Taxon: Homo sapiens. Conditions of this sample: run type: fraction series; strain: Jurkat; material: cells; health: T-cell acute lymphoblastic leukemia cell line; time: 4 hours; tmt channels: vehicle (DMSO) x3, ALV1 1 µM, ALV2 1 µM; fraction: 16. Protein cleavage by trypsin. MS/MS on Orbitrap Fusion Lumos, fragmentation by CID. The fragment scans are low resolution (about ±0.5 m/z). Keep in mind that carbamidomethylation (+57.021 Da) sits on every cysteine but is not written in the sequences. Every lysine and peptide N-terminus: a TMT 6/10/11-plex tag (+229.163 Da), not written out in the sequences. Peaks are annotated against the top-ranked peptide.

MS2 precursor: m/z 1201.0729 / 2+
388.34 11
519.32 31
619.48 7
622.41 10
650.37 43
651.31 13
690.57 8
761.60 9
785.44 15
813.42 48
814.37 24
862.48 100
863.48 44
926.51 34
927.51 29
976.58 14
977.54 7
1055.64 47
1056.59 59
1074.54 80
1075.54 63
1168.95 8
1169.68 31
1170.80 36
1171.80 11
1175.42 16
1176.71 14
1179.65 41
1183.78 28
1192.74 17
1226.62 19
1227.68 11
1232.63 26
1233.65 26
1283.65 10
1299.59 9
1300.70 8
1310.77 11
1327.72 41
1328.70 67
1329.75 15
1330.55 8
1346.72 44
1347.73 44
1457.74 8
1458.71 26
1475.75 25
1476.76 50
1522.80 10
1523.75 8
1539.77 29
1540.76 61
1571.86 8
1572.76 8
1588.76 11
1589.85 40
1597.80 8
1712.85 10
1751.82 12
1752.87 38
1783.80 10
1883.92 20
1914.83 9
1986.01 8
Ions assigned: 619.48 -> y5, 690.57 -> y6, 761.60 -> y7, 862.48 -> y8, 977.54 -> y9, 1074.54 -> y10, 1232.63 -> y12, 1346.72 -> y13, 1475.75 -> y14, 1588.76 -> y15, 1751.82 -> y16, 388.34 -> b2, 519.32 -> b3, 650.37 -> b4, 813.42 -> b5, 926.51 -> b6, 1055.64 -> b7, 1169.68 -> b8, 1226.62 -> b9, 1327.72 -> b10, 1539.77 -> b12, 1457.74 -> y14-H2O, 1458.71 -> y14-NH3, 1571.86 -> y15-NH3, 1522.80 -> b12-NH3, 622.41 -> a4, 785.44 -> a5, 651.31 -> b4 13C, 814.37 -> b5 13C, 863.48 -> y8 13C, 1075.54 -> y10 13C, 1227.68 -> b9 13C, 1347.73 -> y13 13C, 1523.75 -> b12-NH3 13C, 1572.76 -> y15-NH3 13C
Candidates, best first:
1. ASMMYLENGTPDTAAMALER, very high
PTMs: only the fixed ones; Molecular formula: C98[13C]4H166N25[15N]O34S3; Precursor error: -0.6 ppm; Matched intensity: 58%; Bonds covered: 14 of 19; Measured neutral mass: 2400.131 Da; Order not fixed by the main ion series: A1-S2, M16-R20